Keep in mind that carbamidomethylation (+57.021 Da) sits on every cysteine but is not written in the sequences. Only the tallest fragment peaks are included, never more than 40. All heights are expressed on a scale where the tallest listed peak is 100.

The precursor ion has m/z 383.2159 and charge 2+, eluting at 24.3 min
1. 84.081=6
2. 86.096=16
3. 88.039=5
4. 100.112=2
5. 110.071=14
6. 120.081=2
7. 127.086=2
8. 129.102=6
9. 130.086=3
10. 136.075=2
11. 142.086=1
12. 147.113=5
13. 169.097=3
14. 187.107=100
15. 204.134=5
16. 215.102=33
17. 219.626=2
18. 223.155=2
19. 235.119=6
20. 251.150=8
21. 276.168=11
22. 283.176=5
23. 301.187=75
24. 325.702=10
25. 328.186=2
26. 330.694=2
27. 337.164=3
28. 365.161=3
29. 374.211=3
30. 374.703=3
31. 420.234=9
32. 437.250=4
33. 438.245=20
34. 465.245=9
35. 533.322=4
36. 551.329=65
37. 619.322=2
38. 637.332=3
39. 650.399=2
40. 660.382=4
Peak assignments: 147.113 -> y1, 204.134 -> y2, 301.187 -> y3, 438.245 -> y4, 219.626 -> y4++, 551.329 -> y5, 276.168 -> y5++, 650.399 -> y6, 325.702 -> y6++, 215.102 -> b2, 328.186 -> b3, 465.245 -> b4, 619.322 -> b6, 129.102 -> y1-H2O, 130.086 -> y1-NH3, 283.176 -> y3-H2O, 420.234 -> y4-H2O, 88.039 -> a1, 187.107 -> a2, 437.250 -> a4, 374.211 -> prec-H2O++, 374.703 -> prec-NH3++, 223.155 -> internal LH-CO, 235.119 -> internal HP, 251.150 -> internal LH, 84.081 -> imm. K-NH3, 86.096 -> imm. L/I, 110.071 -> imm. H
Possible peptides: {"DVLHPGK": "secure, 99%"}
Theoretical neutral mass: 764.4181 Da
Mass error: -1.1 ppm
Backbone bonds with an ion: 6 of 6
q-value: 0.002
Source protein: Small ribosomal subunit protein eS24 (Rps24, P62849)
Position in protein: 26-32
Protein's organism: Mus musculus
Precursor neutral mass: 764.417 Da
Cleavage: one end was not made by the enzyme
Stretches of unproven order: none

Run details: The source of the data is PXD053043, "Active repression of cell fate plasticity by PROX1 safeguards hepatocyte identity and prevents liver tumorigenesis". The sample is from Mus musculus. Sample details: strain: C57BL/6N; extract: nuclear lysate immunoprecipitation. Digestion enzyme: trypsin. Acquisition details: instrument Orbitrap Exploris 480, fragmentation HCD.